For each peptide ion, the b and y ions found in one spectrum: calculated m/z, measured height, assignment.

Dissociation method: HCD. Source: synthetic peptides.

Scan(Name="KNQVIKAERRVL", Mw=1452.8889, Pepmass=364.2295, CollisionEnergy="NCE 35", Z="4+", masses=[132.102, 243.145, 272.190, 291.187, 328.882, 371.204, 372.230, 436.277, 470.272, 492.819, 542.353, 606.383, 612.370], heights=[0.070, 0.060, 0.070, 0.020, 0.020, 0.060, 0.310, 1.000, 0.050, 0.480, 0.310, 0.070, 0.050], ann=["y1", "b2", "y4^2", "y7^3", "y8^3", "b3", "y6^2", "y7^2", "b4", "y8^2", "y9^2", "y10^2", "b10^2"])

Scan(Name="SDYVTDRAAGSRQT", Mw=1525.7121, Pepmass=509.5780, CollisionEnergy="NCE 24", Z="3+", masses=[120.066, 203.066, 366.130, 419.190, 423.731, 465.198, 481.244, 531.768, 548.279, 581.302, 619.316, 662.834, 720.347], heights=[0.040, 0.210, 0.190, 0.060, 0.040, 0.040, 0.080, 1.000, 0.070, 0.710, 0.020, 0.830, 0.090], ann=["y1", "b2", "b3", "b7^2", "y8^2", "b4", "y9^2", "y10^2", "y5", "y11^2", "y6", "y12^2", "y13^2"])

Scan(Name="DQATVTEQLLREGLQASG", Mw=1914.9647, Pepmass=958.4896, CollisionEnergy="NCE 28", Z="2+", masses=[163.071, 234.108, 244.093, 315.130, 362.167, 416.178, 475.251, 515.246, 532.273, 616.294, 628.336, 661.315, 692.857, 721.368, 745.336, 777.910, 817.416, 841.939, 873.395, 877.458, 920.974, 930.500, 986.479, 1043.584, 1099.563, 1171.643, 1255.664, 1300.686, 1384.707, 1401.733, 1441.728, 1500.802, 1554.812], heights=[0.121, 0.088, 0.802, 0.637, 0.385, 0.549, 0.121, 0.264, 0.088, 0.176, 0.165, 0.209, 0.176, 0.868, 0.099, 0.352, 1.000, 0.428, 0.121, 0.813, 0.143, 0.615, 0.330, 0.297, 0.176, 0.319, 0.593, 0.187, 0.297, 0.527, 0.110, 0.077, 0.132], ann=["y2", "y3", "b2", "b3", "y4", "b4", "y5", "b5", "y6", "b6", "b11^2", "y7", "b12^2", "b13^2", "b7", "b14^2", "y8", "b15^2", "b8", "b16^2", "b17^2", "y9", "b9", "y10", "b10", "y11", "b11", "y12", "b12", "y13", "b13", "y14", "b14"])

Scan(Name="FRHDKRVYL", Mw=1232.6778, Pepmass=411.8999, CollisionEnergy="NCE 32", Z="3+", masses=[132.102, 221.121, 278.635, 295.165, 304.177, 339.719, 342.682, 397.232, 420.733, 441.236, 465.761, 470.267, 543.812, 550.335, 551.799, 556.263, 678.430, 684.358, 793.457], heights=[0.430, 0.170, 0.160, 0.140, 0.400, 0.090, 0.080, 0.130, 1.000, 0.230, 0.120, 0.290, 0.150, 0.250, 0.350, 0.930, 0.360, 0.080, 0.170], ann=["y1", "b3^2", "b4^2", "y2", "b2", "y5^2", "b5^2", "y6^2", "b6^2", "b3", "y7^2", "b7^2", "y8^2", "y4", "b8^2", "b4", "y5", "b5", "y6"])

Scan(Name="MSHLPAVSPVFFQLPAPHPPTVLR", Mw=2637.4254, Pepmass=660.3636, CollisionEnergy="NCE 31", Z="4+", masses=[175.119, 235.115, 293.190, 341.716, 356.139, 410.245, 412.210, 458.772, 460.737, 469.223, 494.290, 510.271, 542.817, 583.805, 585.372, 599.359, 606.014, 637.313, 663.388, 682.425, 736.381, 736.922, 810.456, 819.484, 823.413, 859.991, 908.517, 916.536, 920.466, 987.573, 1019.534, 1084.626, 1085.612, 1166.603, 1197.710, 1325.769], heights=[0.070, 0.320, 0.020, 0.140, 0.250, 0.090, 0.030, 0.460, 0.300, 0.340, 0.070, 0.060, 0.970, 0.060, 0.090, 0.460, 0.100, 0.140, 0.140, 1.000, 0.220, 0.480, 0.510, 0.090, 0.300, 0.110, 0.140, 0.340, 0.020, 0.100, 0.190, 0.680, 0.390, 0.090, 0.070, 0.020], ann=["y1", "b4^2", "y5^2", "y6^2", "b3", "y7^2", "b8^2", "y8^2", "b9^2", "b4", "y9^2", "b10^2", "y10^2", "b11^2", "y5", "y11^2", "y16^3", "b6", "y12^2", "y6", "b7", "y13^2", "y14^2", "y7", "b8", "y15^2", "y16^2", "y8", "b9", "y9", "b10", "y10", "y20^2", "b11", "y11", "y12"])

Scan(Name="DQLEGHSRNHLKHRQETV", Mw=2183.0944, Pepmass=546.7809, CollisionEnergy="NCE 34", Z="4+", masses=[110.071, 118.086, 219.134, 244.093, 357.177, 385.201, 449.249, 502.275, 505.791, 547.961, 566.968, 609.982, 632.336, 647.677, 690.363, 752.908, 769.395, 849.948, 897.490], heights=[0.010, 0.010, 0.010, 0.260, 0.020, 0.040, 0.020, 0.020, 0.030, 0.040, 0.200, 0.450, 0.020, 1.000, 0.030, 0.020, 0.060, 0.030, 0.040], ann=["Imm-H", "y1", "y2", "b2", "b3", "y6^2", "y7^2", "y12^3", "y8^2", "y13^3", "y14^3", "y15^3", "y5", "y16^3", "y17^3", "y12^2", "y6", "y14^2", "y7"])